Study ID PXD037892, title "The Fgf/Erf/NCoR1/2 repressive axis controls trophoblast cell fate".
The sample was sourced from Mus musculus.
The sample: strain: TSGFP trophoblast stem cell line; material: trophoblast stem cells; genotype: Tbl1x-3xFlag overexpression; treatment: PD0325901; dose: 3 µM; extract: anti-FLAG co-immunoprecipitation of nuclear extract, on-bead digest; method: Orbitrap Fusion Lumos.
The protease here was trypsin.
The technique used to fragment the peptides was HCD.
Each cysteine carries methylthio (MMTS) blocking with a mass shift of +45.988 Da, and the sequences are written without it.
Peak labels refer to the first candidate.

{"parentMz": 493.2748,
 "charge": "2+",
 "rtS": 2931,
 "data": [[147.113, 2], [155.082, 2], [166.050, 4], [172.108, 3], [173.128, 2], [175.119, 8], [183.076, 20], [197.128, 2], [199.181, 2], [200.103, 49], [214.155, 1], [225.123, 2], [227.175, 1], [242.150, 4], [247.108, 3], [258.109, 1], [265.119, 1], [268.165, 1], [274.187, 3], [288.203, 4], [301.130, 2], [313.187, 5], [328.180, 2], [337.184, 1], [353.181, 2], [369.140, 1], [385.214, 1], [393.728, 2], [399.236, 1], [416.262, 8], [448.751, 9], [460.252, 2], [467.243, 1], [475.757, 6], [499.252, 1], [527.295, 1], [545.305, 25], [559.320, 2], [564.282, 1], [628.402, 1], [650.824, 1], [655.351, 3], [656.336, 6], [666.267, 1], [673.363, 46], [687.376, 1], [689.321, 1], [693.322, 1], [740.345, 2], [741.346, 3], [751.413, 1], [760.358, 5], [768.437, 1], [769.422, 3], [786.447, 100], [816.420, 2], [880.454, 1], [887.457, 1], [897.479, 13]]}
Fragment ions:
175.12 y1 +R
288.20 y2 +L
416.26 y3 +Q
545.31 y4 +E
673.36 y5 +Q
337.18 y5^2+
786.45 y6 +L
393.73 y6^2+
200.10 b2 +AQ
313.19 b3 +L
399.24 y3-17
527.30 y4-18
655.35 y5-18
656.34 y5-17
328.18 y5-18^2+
768.44 y6-18
769.42 y6-17
385.21 y6-17^2+
897.48 y7-17
448.75 y7-18^2+
183.08 b2-17
172.11 a2
214.16 internal-QL-28
242.15 internal-QL
258.11 internal-QE
499.25 internal-QLQE
Proposed peptide: AQLQEQLR
Chance of being right: 0.99
Modifications: none; Calculated mass: 984.5352 Da; Intensity explained: 83%; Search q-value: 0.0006; Observed mass: 984.535 Da; Stretches of unproven order: A1-Q2